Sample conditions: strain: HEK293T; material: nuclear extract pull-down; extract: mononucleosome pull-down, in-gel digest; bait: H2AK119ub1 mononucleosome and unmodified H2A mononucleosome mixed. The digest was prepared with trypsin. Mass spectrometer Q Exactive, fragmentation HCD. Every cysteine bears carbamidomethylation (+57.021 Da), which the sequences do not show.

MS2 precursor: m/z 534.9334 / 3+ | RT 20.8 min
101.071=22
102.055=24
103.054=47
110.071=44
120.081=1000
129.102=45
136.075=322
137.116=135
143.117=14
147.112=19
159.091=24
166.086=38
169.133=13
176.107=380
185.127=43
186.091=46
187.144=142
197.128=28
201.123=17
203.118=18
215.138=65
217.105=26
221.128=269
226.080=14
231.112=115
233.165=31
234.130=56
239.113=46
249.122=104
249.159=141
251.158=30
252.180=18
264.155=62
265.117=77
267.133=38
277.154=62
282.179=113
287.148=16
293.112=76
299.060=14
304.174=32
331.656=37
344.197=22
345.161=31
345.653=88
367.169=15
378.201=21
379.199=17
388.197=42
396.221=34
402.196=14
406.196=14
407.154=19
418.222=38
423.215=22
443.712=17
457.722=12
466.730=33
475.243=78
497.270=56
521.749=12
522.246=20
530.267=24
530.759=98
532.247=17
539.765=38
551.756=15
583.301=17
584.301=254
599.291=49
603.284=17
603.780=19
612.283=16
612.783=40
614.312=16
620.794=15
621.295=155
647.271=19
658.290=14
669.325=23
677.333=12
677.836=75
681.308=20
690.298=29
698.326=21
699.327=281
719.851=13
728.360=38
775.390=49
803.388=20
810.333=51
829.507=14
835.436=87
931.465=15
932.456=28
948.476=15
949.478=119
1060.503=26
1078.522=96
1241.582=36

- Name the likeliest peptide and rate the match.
    FTLYENK[Label:13C(6)15N(2)]DSTNPR[Label:13C(6)15N(4)]	secure, 99%

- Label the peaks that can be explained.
    102.06 Imm-E
  120.08 Imm-F
  136.08 Imm-Y
  185.13 y1
  187.14 int TL-CO
  197.13 int TL-H2O
  215.14 int TL
  221.13 a2
  231.11 b2-H2O
  249.12 b2
  249.16 int LY-CO
  251.16 int NK[Label:13C(6)15N(2)]
  265.12 int YE-CO
  277.15 int LY
  282.18 y2
  293.11 int YE
  344.20 b3-H2O
  378.20 int TLY
  379.20 y3-NH3
  396.22 y3
  406.20 int LYE
  407.15 int YEN
  418.22 y7^2
  466.73 y8-NH3^2
  475.24 y8^2
  497.27 y4
  530.76 y9-H2O^2
  539.77 y9^2
  584.30 y5
  612.78 y10-NH3^2
  621.30 y10^2
  669.33 y11-NH3^2
  677.84 y11^2
  699.33 y6
  719.85 y12-NH3^2
  728.36 y12^2
  835.44 y7
  931.47 y8-H2O
  932.46 y8-NH3
  949.48 y8
  1060.50 y9-H2O
  1078.52 y9
  1241.58 y10

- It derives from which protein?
  DNA-directed RNA polymerase I subunit RPA49 (POLR1E, Q9GZS1), residues 41 to 53.

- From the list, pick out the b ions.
  b2.

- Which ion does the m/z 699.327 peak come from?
  Peak at m/z 699.327, assigned y6: the last 6 residues (DSTNPR), charge 1+.